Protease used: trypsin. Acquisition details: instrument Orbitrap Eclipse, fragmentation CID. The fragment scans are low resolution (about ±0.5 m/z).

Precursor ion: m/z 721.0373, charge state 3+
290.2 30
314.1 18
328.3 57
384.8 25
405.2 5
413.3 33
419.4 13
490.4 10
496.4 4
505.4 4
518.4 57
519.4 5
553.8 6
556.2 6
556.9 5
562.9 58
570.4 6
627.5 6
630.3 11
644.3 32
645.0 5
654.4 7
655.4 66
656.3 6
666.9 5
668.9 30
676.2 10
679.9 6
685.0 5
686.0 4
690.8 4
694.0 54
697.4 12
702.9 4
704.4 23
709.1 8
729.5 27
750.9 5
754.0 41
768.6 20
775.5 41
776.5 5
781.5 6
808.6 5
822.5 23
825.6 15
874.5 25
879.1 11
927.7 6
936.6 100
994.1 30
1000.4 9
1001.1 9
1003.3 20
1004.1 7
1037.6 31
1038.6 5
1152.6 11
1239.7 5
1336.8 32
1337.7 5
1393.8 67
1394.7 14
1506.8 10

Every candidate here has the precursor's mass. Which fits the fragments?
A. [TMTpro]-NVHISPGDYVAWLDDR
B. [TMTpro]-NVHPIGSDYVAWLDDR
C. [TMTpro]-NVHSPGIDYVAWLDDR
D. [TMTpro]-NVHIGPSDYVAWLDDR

Option D. Counting the matched b and y ions gives 27 for A, 24 for B, 23 for C and 31 for D.

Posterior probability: 0.99
Annotated peaks:
- 290.2: y2
- 405.2: y3
- 704.4: y5
- 775.5: y6
- 874.5: y7
- 1037.6: y8
- 1152.6: y9
- 1239.7: y10
- 1336.8: y11
- 668.9: y11(2+)
- 1393.8: y12
- 697.4: y12(2+)
- 1506.8: y13
- 754.0: y13(2+)
- 419.4: b1
- 655.4: b3
- 328.3: b3(2+)
- 768.6: b4
- 384.8: b4(2+)
- 825.6: b5
- 413.3: b5(2+)
- 505.4: b7(2+)
- 562.9: b8(2+)
- 644.3: b9(2+)
- 694.0: b10(2+)
- 729.5: b11(2+)
- 879.1: b13(2+)
- 936.6: b14(2+)
- 994.1: b15(2+)
- 808.6: b5-NH3
- 685.0: b10-H2O(2+)
- 927.7: b14-H2O(2+)
- 490.4: a2
- 627.5: a3
- 518.4: b2 or y4
- 822.5: b12(2+) or y14(2+)
- 656.3: b3+i
- 776.5: y6+i
- 1038.6: y8+i
- 1337.7: y11+i
- 1394.7: y12+i